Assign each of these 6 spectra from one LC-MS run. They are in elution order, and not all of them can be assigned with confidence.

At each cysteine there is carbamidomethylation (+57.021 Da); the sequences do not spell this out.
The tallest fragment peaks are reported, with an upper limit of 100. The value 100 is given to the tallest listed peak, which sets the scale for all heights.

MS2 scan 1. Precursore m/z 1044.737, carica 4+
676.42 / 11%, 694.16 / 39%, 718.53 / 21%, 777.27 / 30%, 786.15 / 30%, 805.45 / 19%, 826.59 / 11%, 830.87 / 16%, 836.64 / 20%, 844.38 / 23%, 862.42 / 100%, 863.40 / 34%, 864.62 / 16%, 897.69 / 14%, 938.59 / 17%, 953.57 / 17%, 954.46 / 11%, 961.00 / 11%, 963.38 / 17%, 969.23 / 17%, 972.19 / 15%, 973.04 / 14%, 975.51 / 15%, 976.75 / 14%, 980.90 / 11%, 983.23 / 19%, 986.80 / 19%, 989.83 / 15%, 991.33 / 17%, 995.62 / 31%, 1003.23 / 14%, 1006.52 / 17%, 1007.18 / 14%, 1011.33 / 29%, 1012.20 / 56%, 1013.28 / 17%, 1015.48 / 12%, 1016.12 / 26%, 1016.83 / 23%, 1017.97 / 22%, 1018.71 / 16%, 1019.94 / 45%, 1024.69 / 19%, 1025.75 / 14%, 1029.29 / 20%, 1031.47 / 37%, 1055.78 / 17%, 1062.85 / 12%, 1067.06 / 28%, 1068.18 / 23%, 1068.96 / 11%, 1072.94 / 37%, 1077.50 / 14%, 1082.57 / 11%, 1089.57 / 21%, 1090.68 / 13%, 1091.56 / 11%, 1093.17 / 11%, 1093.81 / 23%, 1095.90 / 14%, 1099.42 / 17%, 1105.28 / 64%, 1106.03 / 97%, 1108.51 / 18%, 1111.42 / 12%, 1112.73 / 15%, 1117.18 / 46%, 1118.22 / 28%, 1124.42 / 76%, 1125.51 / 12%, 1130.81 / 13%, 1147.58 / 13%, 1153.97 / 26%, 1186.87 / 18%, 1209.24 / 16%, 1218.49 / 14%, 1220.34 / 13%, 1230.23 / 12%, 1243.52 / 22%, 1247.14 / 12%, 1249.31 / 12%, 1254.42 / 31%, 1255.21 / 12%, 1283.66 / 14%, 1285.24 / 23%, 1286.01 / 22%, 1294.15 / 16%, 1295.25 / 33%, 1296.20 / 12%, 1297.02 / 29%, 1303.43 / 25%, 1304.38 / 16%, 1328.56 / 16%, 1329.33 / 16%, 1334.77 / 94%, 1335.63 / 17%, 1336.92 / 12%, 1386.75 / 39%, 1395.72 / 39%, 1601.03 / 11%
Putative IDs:
#1 FQHPNTDMLQEKPSSPSPMPSSTPS(+79.97)PSLNLGSTEEAIR as its M+1 isotope | very weak, 30%
#2 FQHPNTDMLQEKPSSPSPMPSST(+79.97)PSPSLNLGSTEEAIR as its M+1 isotope | very weak, 25%
#3 FQHPNTDMLQEKPSSPSPMPSS(+79.97)TPSPSLNLGSTEEAIR as its M+1 isotope | very weak, 15%
#4 FQHPNTDMLQEKPSSPSPMPS(+79.97)STPSPSLNLGSTEEAIR as its M+1 isotope | very weak, 15%
Same sequence; the site is what is uncertain.
Ions assigned (first sequence): 862.42 (y8+); 1124.42 (b31+++); 1105.28 (b30+++); 1012.20 (y19++); 1019.94 (precursor-H3PO4++++); 694.16 (y13++); 1386.75 (y13+); 1031.47 (y29+++); 863.40 (y8+ isotope); 718.53 (y6+ or b19+++); 1089.57 (y10+); 805.45 (y7+); 975.51 (y9+); 1090.68 (y10+ isotope); 1601.03 (b29++)

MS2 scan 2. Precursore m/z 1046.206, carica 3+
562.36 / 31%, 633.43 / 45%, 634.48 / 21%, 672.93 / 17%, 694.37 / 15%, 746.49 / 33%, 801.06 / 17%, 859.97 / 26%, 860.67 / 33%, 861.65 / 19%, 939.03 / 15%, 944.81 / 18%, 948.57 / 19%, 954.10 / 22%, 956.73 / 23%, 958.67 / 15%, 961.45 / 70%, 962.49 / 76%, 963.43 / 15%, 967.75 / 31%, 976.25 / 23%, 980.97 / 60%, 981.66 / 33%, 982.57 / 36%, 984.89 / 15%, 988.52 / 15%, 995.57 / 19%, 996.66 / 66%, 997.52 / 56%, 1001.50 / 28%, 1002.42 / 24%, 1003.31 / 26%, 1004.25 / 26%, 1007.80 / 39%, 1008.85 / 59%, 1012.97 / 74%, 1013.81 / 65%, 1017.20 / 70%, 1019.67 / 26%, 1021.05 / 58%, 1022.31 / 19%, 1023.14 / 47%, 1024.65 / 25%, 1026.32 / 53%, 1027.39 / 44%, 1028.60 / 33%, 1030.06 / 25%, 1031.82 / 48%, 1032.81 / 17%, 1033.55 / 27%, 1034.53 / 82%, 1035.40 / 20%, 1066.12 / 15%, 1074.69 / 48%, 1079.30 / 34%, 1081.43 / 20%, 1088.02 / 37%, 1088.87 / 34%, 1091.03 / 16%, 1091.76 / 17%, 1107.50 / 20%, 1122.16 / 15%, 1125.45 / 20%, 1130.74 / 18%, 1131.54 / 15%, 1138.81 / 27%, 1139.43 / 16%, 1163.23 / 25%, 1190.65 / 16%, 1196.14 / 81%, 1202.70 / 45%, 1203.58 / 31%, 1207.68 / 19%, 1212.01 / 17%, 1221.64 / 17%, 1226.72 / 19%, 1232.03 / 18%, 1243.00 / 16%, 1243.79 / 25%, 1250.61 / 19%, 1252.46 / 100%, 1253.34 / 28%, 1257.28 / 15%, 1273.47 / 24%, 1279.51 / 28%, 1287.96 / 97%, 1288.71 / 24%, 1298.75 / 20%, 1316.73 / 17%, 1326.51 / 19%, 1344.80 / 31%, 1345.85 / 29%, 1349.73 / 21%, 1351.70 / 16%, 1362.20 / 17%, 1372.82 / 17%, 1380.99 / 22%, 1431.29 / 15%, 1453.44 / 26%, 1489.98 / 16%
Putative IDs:
#1 LDKFAAEHTIFASNTSSLQITNIANATTR as its M+1 isotope | moderate, 75%
#2 LDKFAAEHTIFASNTSSLQ(+0.98)ITNIANATTR | very weak, 5%
The extra dalton could be deamidation or an isotope peak.
Ions assigned (first sequence): 1252.46 (b23++); 1287.96 (b24++); 961.45 (y9+); 1074.69 (y10+); 1031.82 (b19++); 633.43 (y6+); 1202.70 (y11+); 1088.02 (b20++); 746.49 (y7+); 860.67 (y8+); 967.75 (b18++); 1344.80 (b12+ or b25++); 562.36 (y5+); 1203.58 (y11+ isotope); 1138.81 (b21++); 634.48 (y6+ isotope); 1298.75 (y12-NH3+); 861.65 (y8+ isotope); 995.57 (b9-H2O+); 1316.73 (y25++ or a12+); 672.93 (b12++); 958.67 (b18-H2O++)

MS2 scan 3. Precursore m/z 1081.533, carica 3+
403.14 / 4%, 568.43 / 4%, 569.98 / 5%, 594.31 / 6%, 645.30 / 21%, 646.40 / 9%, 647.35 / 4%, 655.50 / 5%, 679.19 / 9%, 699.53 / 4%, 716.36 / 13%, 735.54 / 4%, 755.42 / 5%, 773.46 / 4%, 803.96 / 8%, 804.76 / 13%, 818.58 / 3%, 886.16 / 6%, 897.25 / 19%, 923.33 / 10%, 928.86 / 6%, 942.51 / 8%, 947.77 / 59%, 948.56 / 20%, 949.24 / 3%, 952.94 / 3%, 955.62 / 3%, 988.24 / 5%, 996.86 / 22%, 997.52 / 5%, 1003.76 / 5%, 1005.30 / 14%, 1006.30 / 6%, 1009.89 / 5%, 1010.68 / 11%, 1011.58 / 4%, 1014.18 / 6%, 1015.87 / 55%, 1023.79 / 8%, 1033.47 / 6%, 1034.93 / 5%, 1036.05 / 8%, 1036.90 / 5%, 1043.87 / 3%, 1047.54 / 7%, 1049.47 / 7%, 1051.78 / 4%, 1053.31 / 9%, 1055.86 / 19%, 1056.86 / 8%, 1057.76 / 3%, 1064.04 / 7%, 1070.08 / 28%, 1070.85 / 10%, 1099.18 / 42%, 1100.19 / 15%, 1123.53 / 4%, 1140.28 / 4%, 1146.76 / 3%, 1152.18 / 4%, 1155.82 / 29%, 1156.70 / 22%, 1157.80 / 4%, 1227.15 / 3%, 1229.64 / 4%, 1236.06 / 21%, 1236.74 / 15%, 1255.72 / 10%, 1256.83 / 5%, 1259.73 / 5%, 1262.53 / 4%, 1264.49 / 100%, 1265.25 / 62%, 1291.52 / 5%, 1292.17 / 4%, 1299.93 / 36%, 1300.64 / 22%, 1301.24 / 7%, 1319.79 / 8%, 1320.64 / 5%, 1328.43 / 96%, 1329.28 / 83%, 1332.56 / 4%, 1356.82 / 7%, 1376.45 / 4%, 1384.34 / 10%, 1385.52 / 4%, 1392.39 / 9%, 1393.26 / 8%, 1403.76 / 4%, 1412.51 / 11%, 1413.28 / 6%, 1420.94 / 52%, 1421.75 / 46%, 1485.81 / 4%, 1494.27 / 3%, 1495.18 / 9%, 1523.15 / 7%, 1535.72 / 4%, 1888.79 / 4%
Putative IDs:
#1 (+27.99)-GIGFGQGAGCLSTDTGEHLGLQFQQSPKPAR | strong, 85%
Molecular formula: C139H216N42O46S
Theoretical neutral mass: 3241.5575 Da
Cleavages seen: 20 of 30
Ions assigned: 1264.49 (y23++); 1328.43 (y25++); 947.77 (y17++ or y27+++); 1015.87 (y29+++); 1420.94 (y27++); 1099.18 (y20++); 1299.93 (y24++ or y11+); 1155.82 (y21++); 996.86 (y28+++ or y18-NH3++); 645.30 (b7+); 1236.06 (y22++); 1055.86 (y19++); 897.25 (y16++); 1005.30 (y18++); 716.36 (b8+); 679.19 (y12++); 1053.31 (y30+++); 1392.39 (y26++); 646.40 (b7+ isotope); 1023.79 (b30+++); 803.96 (y14++); 1356.82 (y12+); 755.42 (b9-H2O+); 655.50 (y6+); 773.46 (b9+); 735.54 (y13++); 403.14 (b4+); 568.43 (y5+); 1332.56 (b14-NH3+); 1494.27 (y28++)

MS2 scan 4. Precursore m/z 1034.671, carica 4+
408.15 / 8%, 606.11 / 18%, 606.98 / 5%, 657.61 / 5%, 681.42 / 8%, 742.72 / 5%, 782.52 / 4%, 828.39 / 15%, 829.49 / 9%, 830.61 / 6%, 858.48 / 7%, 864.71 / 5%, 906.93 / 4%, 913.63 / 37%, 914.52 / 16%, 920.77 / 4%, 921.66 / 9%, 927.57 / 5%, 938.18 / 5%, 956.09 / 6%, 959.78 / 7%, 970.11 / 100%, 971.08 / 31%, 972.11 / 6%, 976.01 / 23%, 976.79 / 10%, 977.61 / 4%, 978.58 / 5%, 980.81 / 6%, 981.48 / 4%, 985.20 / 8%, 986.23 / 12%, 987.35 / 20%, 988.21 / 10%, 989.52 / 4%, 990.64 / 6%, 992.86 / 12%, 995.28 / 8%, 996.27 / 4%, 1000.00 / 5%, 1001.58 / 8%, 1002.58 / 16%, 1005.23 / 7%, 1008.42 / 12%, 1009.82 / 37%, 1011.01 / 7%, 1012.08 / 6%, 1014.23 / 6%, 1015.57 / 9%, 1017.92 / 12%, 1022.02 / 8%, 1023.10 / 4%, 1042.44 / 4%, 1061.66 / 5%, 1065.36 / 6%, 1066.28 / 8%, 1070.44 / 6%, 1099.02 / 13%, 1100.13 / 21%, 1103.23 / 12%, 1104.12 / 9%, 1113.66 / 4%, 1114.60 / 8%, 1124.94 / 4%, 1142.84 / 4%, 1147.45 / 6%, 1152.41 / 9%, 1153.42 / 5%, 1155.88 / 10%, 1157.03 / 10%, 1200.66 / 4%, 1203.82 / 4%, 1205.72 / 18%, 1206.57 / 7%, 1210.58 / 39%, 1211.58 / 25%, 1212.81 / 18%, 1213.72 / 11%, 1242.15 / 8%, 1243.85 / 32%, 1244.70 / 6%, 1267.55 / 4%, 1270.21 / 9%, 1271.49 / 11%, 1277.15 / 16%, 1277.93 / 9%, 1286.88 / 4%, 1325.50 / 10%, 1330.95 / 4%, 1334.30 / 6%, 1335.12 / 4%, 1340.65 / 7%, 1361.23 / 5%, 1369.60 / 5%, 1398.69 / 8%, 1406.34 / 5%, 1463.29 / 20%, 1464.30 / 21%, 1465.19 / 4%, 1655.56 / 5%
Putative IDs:
#1 YTHGRASEEY(+79.97)ECYVIPEEEDEEEPADVFCITCK as its M+1 isotope | weak, 50%
#2 YTHGRASEEYECY(+79.97)VIPEEEDEEEPADVFCITCK as its M+1 isotope | very weak, 15%
#3 Y(+79.97)THGRASEEYECYVIPEEEDEEEPADVFCITCK as its M+1 isotope | very weak, 15%
#4 YTHGRAS(+79.97)EEYECYVIPEEEDEEEPADVFCITCK as its M+1 isotope | very weak, 10%
Same sequence; the site is what is uncertain.
Ions assigned (first sequence): 970.11 (b15++); 1210.58 (y10+); 1009.82 (b16-H2O++ or b16-NH3++); 913.63 (b14++); 1211.58 (y10+ isotope); 976.01 (b23+++); 1463.29 (b23++); 606.11 (y10++); 1277.15 (b31+++); 828.39 (y6+); 1099.02 (y18++); 1103.23 (b27+++); 1008.42 (b24+++); 986.23 (y16++); 1325.50 (b21-NH3++ or b21-H2O++); 1155.88 (y19++); 921.66 (y15++); 829.49 (y6+ isotope); 1152.41 (b28+++); 1398.69 (b22++); 408.15 (y3+); 681.42 (y5+); 1334.30 (b21++); 927.57 (y7+); 1113.66 (y9+); 1042.44 (y8+)

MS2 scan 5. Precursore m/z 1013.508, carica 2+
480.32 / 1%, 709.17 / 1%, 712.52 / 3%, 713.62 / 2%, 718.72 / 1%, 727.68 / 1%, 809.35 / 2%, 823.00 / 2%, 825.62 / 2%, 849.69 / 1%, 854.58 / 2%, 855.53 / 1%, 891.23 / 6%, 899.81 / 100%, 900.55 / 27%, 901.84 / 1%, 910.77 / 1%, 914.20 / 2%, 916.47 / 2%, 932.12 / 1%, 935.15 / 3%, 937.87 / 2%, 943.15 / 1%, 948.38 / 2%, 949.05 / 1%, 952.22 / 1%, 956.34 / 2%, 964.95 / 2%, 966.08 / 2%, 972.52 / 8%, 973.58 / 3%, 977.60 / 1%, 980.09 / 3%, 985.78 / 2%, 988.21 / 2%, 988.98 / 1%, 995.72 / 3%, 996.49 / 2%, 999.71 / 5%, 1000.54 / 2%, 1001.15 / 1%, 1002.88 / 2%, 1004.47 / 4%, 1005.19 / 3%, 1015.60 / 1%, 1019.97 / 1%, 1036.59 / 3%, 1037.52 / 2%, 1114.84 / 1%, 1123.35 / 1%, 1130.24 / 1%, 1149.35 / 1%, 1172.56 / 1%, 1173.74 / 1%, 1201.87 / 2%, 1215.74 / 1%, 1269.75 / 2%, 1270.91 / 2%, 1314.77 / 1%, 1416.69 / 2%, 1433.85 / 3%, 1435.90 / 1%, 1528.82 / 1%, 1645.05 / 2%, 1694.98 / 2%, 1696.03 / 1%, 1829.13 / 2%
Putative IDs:
#1 (+27.99)-EAPGPINFTVFLTMFGEK | very weak, 35%
Ions assigned: 899.81 (y16++); 972.52 (y8+); 973.58 (y8+ isotope); 935.15 (y17++); 1036.59 (b10-H2O+); 712.52 (y6+); 1433.85 (y12+); 1037.52 (b10-H2O+ isotope)

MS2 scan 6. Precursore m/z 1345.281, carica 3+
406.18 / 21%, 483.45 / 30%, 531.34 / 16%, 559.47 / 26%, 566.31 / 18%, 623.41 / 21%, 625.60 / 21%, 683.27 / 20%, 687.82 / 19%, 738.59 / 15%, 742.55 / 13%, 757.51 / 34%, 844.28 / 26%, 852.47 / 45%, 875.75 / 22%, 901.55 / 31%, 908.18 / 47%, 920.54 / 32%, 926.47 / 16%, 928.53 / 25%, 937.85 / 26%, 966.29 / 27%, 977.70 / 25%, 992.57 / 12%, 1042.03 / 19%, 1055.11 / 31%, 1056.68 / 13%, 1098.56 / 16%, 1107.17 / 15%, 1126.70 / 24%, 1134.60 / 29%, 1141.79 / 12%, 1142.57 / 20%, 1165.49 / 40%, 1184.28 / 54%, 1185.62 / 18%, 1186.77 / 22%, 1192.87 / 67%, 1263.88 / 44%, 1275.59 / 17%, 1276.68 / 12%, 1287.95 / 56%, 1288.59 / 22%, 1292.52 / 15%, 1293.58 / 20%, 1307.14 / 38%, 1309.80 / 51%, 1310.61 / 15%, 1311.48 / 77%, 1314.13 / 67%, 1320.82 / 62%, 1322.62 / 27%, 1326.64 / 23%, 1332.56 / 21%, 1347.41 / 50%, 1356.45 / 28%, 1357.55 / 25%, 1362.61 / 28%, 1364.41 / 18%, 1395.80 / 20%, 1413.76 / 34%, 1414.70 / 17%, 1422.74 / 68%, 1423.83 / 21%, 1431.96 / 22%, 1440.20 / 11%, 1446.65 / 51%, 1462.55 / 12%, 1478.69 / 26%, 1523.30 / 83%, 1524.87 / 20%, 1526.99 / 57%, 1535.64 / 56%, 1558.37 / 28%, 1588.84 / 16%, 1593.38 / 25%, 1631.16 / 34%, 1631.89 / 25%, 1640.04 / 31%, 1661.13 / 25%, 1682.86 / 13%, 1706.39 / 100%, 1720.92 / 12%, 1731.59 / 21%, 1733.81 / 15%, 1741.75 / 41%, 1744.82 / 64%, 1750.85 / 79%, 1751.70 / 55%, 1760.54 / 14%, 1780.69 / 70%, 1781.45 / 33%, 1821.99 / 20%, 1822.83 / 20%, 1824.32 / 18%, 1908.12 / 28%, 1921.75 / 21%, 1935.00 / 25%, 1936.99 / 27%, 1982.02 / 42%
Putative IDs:
#1 (+27.99)-DCAGVILYAAECATQVALDGIQCLGGNGYINDFPM(+15.99)GR | strong, 90%
Molecular formula: C171H265N47O58S4
Theoretical neutral mass: 4032.8114 Da
Cleavages seen: 15 of 36
Ions assigned: 1706.39 (b32++); 1750.85 (b16+); 1311.48 (b24++); 1526.99 (y14+); 1535.64 (b29++); 1751.70 (b16+ isotope); 908.18 (y16++); 852.47 (y7+); 1413.76 (y13+); 757.51 (b7+); 920.54 (b8+); 483.45 (y8++); 1356.45 (y12+); 1935.00 (b18+); 1357.55 (y12+ isotope); 623.41 (y5+); 1822.83 (b17+ isotope); 1821.99 (b17+); 1142.57 (y21++); 1185.62 (y10+); 1414.70 (y13+ isotope); 531.34 (b5+); 738.59 (y6+); 1733.81 (b16-NH3+); 1107.17 (y20++)

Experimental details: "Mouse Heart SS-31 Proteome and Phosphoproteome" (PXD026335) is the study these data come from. Source organism: Mus musculus. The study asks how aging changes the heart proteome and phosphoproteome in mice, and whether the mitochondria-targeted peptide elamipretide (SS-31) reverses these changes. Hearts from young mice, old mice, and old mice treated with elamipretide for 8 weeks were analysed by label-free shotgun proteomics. Conditions of this sample: material: heart; extract: phosphopeptide enrichment (Fe-IMAC); method: LTQ Orbitrap Velos, CID ion trap MS/MS. Proteolysis: trypsin. Fragmentation = CID. The fragment scans are low resolution (about ±0.5 m/z).